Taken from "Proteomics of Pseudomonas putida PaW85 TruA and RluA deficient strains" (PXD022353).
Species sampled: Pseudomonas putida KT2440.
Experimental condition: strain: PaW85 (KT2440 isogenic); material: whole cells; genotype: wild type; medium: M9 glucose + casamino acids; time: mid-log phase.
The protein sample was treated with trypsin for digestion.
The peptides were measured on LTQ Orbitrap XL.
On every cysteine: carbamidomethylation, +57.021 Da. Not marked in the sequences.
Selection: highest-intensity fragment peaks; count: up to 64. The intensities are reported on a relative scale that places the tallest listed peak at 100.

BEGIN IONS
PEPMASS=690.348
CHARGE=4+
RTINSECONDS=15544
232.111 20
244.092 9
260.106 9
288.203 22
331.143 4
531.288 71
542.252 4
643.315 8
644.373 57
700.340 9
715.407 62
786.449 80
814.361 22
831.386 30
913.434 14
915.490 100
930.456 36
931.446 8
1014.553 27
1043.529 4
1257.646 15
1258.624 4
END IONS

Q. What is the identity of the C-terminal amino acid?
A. Arginine, i.e. R.

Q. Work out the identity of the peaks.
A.
y8 915.49
y7 786.45
y4 531.29
y6 715.41
y5 644.37
b9 930.46
b8 831.39
y9 1014.55
y2 288.20
b8-NH3 814.36
CV-CO internal 232.11
y11 1257.65
b9-NH3 913.43
QD internal 244.09
b7 700.34
CV internal 260.11
b6 643.32
b10 1043.53
CVA internal 331.14

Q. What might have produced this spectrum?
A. VLNCGVGMVICVAQDQVEAALNELR
Probability correct: 0.99

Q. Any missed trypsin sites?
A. No.